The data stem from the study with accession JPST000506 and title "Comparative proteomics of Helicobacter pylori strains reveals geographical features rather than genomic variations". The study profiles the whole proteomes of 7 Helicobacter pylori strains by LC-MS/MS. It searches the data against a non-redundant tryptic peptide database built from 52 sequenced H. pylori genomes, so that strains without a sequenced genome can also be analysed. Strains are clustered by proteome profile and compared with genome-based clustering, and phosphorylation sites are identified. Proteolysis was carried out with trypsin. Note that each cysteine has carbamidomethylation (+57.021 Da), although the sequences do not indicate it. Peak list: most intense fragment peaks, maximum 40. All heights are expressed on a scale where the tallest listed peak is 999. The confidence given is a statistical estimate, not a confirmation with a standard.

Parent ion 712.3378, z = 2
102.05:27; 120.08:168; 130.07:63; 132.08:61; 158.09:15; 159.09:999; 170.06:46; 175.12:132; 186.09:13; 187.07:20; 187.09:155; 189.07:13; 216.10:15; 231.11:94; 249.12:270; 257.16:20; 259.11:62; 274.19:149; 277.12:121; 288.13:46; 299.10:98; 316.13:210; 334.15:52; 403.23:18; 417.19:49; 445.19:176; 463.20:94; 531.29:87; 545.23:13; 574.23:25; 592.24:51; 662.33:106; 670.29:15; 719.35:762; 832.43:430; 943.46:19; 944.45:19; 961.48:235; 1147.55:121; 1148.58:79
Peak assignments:
  175.12 y1
  274.19 y2
  403.23 y3
  531.29 y4
  662.33 y5
  719.35 y6
  832.43 y7
  961.48 y8
  1147.55 y9
  277.12 b2
  463.20 b3
  592.24 b4
  158.09 y1-17
  257.16 y2-17
  943.46 y8-18
  944.45 y8-17
  259.11 b2-18
  445.19 b3-18
  574.23 b4-18
  102.05 a1
  249.12 a2
  189.07 GM internal
  288.13 WE-28 internal
  316.13 WE internal
  334.15 FW internal
  120.08 imm(F)
  159.09 imm(W)
Candidate: EFWEIGMQEVR, 99%
Molecular formula: C64H94N16O19S; Precursor mass error: +0.6 ppm; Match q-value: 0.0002; Precursor neutral mass: 1422.661 Da; Order taken from the database: E1-F2